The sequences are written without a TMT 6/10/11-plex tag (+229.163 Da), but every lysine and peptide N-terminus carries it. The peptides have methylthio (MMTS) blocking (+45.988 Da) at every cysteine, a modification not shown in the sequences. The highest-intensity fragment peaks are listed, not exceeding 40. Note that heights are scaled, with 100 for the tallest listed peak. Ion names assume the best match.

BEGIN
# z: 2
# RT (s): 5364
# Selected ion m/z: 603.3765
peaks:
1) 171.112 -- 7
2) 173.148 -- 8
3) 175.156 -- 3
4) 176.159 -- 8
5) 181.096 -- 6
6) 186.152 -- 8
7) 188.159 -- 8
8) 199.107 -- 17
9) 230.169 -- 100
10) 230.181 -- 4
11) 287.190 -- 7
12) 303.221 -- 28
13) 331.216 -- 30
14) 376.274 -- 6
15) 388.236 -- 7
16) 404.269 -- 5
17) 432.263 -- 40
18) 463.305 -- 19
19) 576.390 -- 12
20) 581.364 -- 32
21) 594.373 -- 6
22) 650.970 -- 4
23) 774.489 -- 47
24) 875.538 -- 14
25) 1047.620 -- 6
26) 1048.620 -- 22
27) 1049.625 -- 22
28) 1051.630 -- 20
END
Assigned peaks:
mz,ion
376.27,y1
463.31,y2
576.39,y3
774.49,y5
875.54,y6
331.22,b1
432.26,b2
303.22,a1
404.27,a2
594.37,p-H2O++
171.11,int(TP-CO)
181.10,int(TP-H2O)
199.11,int(TP)
230.17,whole tag
Peptide call: TTPTISK
Reliability: very strong
Next best: none
PTMs: only the fixed ones
Calculated monoisotopic mass: 1204.7433 Da
Matched intensity: 68%
Bond coverage: 5 of 6
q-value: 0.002
Protein match: Microtubule-associated protein 4 (Map4, Q5M7W5)
Protein positions: 777-783

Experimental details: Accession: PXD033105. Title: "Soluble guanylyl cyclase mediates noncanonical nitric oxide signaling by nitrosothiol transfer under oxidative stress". Species in the dataset: Mus musculus and Rattus norvegicus. Digestion protease: trypsin. Tandem mass spectra were obtained on Q Exactive HF.